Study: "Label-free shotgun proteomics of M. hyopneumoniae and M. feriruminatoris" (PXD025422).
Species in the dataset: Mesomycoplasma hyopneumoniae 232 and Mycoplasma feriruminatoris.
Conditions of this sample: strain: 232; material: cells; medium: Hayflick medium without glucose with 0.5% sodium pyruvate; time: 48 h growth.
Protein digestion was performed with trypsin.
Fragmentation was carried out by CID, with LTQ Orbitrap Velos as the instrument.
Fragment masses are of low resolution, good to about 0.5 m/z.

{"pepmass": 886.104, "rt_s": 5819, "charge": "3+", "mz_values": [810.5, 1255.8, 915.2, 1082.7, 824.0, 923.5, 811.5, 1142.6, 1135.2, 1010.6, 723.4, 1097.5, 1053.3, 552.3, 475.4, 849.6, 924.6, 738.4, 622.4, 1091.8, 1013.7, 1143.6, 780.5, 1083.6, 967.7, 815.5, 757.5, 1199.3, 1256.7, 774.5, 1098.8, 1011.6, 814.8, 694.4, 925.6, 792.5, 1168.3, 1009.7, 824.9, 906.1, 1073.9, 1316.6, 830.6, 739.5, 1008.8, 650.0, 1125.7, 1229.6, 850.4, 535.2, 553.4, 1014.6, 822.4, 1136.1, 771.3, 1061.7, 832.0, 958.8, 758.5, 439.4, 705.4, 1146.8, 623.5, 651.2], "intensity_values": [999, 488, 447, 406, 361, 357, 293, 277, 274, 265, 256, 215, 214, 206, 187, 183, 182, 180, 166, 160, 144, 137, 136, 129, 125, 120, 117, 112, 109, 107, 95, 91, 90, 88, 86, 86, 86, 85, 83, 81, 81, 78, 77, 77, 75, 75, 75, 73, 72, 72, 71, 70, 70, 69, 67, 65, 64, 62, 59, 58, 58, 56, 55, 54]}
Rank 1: NPVQIWQFESSDQSSISTFSQLK
P(correct): 99%
Mods: none
Share of listed intensity explained: 75%
Bond coverage: 16 of 22
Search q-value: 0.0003
From protein: P60-like lipoprotein (mhp364, Q600U0)
Protein positions: 221-243
Species: Mesomycoplasma hyopneumoniae
Neutral mass: 2655.290 Da
Order not shown by the fragments: N1-I5, Q7-F8, D12-Q13
Annotated peaks:
ion	m/z
y4	475.4
b5-NH3	535.2
b5	552.3
b5+i	553.4
y5	622.4
y5+i	623.5
b11-H2O^2	650.0
y6	723.4
b6	738.4
b6+i	739.5
b13^2	780.5
y7-H2O	792.5
y7	810.5
y7+i	811.5
y15^2	822.4
b14^2	824.0
b16-H2O^2	915.2
y8	923.5
y8+i	924.6
b17^2	967.7
y9	1010.6
y9+i	1011.6
b8	1013.7
b8+i	1014.6
y18^2	1053.3
b19-H2O^2	1082.7
b19^2	1091.8
y10	1097.5
b20^2	1135.2
b9	1142.6
b9+i	1143.6
b21^2	1199.3
b10	1229.6
b22^2	1255.8
b11	1316.6